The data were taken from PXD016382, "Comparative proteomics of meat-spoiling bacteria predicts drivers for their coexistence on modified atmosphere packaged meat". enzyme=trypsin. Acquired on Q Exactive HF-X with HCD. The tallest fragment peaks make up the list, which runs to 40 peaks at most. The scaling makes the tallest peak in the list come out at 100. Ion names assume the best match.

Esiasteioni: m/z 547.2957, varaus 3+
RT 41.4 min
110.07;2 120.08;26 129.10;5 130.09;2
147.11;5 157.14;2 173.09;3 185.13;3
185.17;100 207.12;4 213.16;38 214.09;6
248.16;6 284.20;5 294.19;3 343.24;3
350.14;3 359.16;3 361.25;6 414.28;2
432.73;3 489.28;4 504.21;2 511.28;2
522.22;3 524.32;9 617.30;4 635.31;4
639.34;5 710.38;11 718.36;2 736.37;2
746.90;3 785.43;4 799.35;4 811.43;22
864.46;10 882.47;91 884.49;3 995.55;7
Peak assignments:
- y1, 147.11
- y3, 343.24
- y4, 414.28
- y8, 785.43
- y10²⁺, 511.28
- y15²⁺, 746.90
- b3, 350.14
- y1-H2O, 129.10
- y1-NH3, 130.09
- a2, 207.12
- H immonium, 110.07
- F immonium, 120.08
Interpretation: FSDVGLHVGQADAPVK
Assignment confidence: 99%
Modified residues: none
Calculated mass: 1638.8366 Da
Cleavages seen: 7 of 15
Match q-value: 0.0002
Stretches of unproven order: S2-D3, V4-L6, H7-V8, G9-D12, P14-V15